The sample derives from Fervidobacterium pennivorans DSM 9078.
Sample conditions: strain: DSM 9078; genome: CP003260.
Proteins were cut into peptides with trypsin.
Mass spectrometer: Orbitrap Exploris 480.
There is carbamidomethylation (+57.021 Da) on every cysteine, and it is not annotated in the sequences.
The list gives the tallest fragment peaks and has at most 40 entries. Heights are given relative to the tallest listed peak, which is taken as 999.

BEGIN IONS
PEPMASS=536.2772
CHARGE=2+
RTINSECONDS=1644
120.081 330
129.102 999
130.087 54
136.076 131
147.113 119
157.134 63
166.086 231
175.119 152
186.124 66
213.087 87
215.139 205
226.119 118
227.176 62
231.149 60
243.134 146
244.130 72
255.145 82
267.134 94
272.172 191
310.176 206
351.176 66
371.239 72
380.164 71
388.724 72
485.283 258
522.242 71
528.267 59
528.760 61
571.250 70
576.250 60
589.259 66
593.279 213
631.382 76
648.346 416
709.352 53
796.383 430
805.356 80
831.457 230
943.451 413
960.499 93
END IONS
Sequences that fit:
1) KFSEEIYR | 99%
Precursor error: +0.2 ppm | Backbone bonds with an ion: 4 of 7 | From protein: Hydrolase or acyltransferase of alpha/beta superfamily (Ferpe_1695, H9UE10) | Order not fixed by the main ion series: E4-Y7
Fragment annotation: {"immonium F": 120.081, "immonium Y": 136.076, "y1": 175.119, "y5": 709.352, "y6": 796.383, "y7": 943.451}